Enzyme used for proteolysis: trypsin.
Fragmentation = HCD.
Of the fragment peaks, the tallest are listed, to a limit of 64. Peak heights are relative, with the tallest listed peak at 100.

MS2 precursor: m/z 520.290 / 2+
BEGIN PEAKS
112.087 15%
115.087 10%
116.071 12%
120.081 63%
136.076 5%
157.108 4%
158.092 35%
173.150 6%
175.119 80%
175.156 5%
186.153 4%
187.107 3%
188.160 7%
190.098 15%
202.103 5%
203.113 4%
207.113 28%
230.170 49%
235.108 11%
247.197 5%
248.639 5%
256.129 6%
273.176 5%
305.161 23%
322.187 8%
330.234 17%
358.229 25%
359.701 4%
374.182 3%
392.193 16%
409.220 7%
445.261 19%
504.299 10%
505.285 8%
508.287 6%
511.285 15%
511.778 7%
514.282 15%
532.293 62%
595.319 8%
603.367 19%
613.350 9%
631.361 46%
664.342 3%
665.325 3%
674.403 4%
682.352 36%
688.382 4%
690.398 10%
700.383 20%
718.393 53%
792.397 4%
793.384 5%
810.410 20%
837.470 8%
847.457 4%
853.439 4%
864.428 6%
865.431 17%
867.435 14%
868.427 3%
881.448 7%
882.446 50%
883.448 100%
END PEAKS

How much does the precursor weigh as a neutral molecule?
Computed: 1038.565 Da. Method: (m/z − 1.00728) × 2.

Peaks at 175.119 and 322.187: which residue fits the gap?
They sit 147.068 apart, and that matches phenylalanine (F) (residue mass 147.068).

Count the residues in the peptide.
The peptide has 7 residues.

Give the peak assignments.
112.087 = R-NH3 immonium, 120.081 = F immonium, 157.108 = y1-H2O, 158.092 = y1-NH3, 175.119 = y1, 187.107 = internal SV, 207.113 = internal SF-CO, 230.170 = cleaved tag, 235.108 = internal SF, 305.161 = y2-NH3, 322.187 = y2, 330.234 = a1, 358.229 = b1, 392.193 = y3-NH3, 409.220 = y3, 445.261 = b2, 504.299 = a3, 508.287 = y4, 511.285 = prec-H2O 2+, 511.778 = prec-NH3 2+, 514.282 = b3-H2O, 532.293 = b3, 595.319 = y5, 603.367 = a4, 613.350 = b4-H2O, 631.361 = b4, 664.342 = y6-H2O, 665.325 = y6-NH3, 682.352 = y6, 690.398 = a5, 700.383 = b5-H2O, 718.393 = b5, 847.457 = b6-H2O

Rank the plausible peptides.
(tmt)-QSSVSFR [99%]

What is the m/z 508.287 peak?
Ion y4 is the peak at m/z 508.287: the last 4 residues (VSFR), charge 1+.

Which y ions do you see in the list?
y1, y2, y3, y4, y5 and y6.